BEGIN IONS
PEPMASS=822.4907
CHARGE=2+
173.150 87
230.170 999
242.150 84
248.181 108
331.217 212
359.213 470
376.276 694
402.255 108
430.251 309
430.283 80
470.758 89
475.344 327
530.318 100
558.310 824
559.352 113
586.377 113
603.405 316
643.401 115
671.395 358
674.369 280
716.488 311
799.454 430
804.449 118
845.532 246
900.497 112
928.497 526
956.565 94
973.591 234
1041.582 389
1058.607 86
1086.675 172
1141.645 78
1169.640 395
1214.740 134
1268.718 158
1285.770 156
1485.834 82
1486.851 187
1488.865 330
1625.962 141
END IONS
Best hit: [TMT6plex]-EAQLQELQVK[TMT6plex], 99%
Chemical formula: C67[13C]8H128N16[15N]2O22 | Monoisotopic mass: 1642.9660 Da | Precursor mass error: +0.5 ppm | Intensity explained: 83% | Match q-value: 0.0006 | Organism: Canis lupus | Measured neutral mass: 1642.967 Da | Cleavage: one end was not made by the enzyme | Order taken from the database: none
Fragment matches:
- 230.170: whole tag
- 558.310: b3
- 376.276: y1
- 928.497: b6
- 359.213: b1
- 799.454: b5
- 1169.640: b8
- 1041.582: b7
- 671.395: b4
- 475.344: y2
- 603.405: y3
- 716.488: y4
- 430.251: b2
- 845.532: y5
- 973.591: y6
- 331.217: a1
- 1086.675: y7
- 1268.718: b9
- 1285.770: y9
- 1214.740: y8
- 643.401: a4
- 586.377: y3-NH3
- 900.497: a6
- 402.255: a2
- 530.318: a3
- 956.565: y6-NH3
- 242.150: int(QL)
- 1141.645: a8

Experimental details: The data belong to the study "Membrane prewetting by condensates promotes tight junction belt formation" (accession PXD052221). The material is from Canis lupus familiaris. Experimental condition: strain: MDCK-II. Digested with trypsin. Instrument for these spectra: Orbitrap Fusion Lumos.